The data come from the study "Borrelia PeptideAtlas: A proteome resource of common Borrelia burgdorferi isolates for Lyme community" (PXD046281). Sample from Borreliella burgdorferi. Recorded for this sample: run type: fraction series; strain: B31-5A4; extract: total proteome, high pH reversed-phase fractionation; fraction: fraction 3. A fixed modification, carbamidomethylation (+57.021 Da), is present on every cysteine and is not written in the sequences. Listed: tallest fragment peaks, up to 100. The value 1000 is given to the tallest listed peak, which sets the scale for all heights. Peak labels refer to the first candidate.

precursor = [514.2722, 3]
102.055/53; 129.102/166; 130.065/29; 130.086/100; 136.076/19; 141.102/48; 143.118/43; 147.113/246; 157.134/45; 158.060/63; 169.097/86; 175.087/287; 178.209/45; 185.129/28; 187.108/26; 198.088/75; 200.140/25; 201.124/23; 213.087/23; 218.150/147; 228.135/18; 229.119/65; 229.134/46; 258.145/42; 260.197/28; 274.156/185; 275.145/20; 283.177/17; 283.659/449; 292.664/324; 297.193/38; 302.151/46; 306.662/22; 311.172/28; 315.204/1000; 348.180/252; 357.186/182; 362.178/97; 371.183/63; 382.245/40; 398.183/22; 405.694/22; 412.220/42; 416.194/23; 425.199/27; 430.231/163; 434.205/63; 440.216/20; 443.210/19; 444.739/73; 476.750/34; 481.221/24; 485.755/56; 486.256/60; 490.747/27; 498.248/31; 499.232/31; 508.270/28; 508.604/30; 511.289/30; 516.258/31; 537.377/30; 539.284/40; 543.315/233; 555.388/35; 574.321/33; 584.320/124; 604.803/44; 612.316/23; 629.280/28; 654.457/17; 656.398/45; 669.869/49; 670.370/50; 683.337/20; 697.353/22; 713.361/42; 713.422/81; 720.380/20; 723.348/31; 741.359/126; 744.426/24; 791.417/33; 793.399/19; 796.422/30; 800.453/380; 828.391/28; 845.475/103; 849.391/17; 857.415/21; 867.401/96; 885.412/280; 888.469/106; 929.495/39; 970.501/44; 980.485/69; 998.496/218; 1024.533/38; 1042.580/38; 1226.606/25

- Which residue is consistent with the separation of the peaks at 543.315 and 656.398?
  With a residue mass of 113.084, leucine or isoleucine (L/I) matches the gap of 113.083.

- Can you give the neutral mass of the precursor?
  Using (m/z − 1.00728) × 3, the mass is 1539.795 Da.

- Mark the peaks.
  y1+ +K 147.113; y2+ +A 218.150; y3+ +P 315.204; y4+ +N[Deamidated] 430.231; y5+ +I 543.315; y6+ +I 656.398; y7+ +G 713.422; b6+ 713.361; b7+ +N[Deamidated] 828.391; b8+ +G 885.412; b9+ +I 998.496; b11+ +IN[Deamidated] 1226.606; y1-H2O+ 129.102; y1-NH3+ 130.086; y2-H2O+ 200.140; y2-NH3+ 201.124; y3-H2O+ 297.193; y4-H2O+ 412.220; b8-H2O+ 867.401; b9-H2O+ 980.485; a1+ 102.055; a8+ 857.415; a9+ 970.501; prec-H2O+++ 508.270; prec-NH3+++ 508.604

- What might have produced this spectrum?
  [Acetyl]-SIDEIIN[Deamidated]GIIN[Deamidated]PAK
P(correct): 90%